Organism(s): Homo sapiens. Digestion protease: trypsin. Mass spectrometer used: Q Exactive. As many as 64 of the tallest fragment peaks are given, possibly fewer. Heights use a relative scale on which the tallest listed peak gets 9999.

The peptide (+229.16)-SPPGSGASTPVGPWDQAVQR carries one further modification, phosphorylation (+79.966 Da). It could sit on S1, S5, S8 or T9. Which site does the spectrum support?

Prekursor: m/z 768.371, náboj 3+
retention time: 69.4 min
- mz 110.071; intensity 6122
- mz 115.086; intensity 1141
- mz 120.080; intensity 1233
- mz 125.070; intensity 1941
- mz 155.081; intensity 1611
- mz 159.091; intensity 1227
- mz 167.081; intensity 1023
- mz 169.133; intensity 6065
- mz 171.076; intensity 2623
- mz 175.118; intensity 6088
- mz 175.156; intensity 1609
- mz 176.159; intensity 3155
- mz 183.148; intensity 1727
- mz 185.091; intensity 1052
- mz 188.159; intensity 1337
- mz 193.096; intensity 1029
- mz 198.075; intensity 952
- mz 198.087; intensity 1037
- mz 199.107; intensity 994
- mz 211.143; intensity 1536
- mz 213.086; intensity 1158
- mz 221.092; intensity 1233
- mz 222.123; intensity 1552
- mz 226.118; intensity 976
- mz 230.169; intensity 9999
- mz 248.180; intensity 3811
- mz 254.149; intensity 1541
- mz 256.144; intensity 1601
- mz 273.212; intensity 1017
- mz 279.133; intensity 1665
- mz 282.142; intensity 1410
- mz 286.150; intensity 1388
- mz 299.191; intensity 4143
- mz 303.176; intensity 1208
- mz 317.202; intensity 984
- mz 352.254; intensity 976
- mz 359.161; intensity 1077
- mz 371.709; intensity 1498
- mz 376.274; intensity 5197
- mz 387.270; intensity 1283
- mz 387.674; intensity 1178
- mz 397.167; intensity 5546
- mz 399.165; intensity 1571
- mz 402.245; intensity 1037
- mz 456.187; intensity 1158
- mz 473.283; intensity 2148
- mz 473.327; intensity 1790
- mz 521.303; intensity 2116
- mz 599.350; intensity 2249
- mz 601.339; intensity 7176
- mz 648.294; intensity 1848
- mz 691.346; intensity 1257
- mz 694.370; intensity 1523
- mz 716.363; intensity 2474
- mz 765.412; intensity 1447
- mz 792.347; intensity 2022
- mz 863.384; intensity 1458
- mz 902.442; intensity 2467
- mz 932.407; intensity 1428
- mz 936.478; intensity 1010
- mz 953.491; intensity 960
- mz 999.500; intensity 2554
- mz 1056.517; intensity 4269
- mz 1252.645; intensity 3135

S1, not S5, is consistent with b1+ at 397.167 and b4+ at 648.294. A fit to b1+ at 397.167, b4+ at 648.294 and b6+ at 792.347 is obtained with S1 and not with S8. S1, not T9, is consistent with b1+ at 397.167, b4+ at 648.294 and b6+ at 792.347. The modified site is S1, giving (+229.16)-S(+79.97)PPGSGASTPVGPWDQAVQR.

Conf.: probable
Annotated peaks: imm W = 159.09, y1+ = 175.12, intact tag = 230.17, internal PVG = 254.15, y2-NH3+ = 286.15, y2+ = 303.18, b1+ = 397.17, internal PWD = 399.17, y3+ = 402.25, internal GPWD = 456.19, y4+ = 473.28, y5+ = 601.34, b4+ = 648.29, b6-H3PO4+ = 694.37, y6+ = 716.36, b7-H3PO4+ = 765.41, b6+ = 792.35, b7+ = 863.38, y7+ = 902.44, b8-H2O+ = 932.41, b9-H3PO4+ = 953.49, y8+ = 999.50, y9+ = 1056.52, y11+ = 1252.65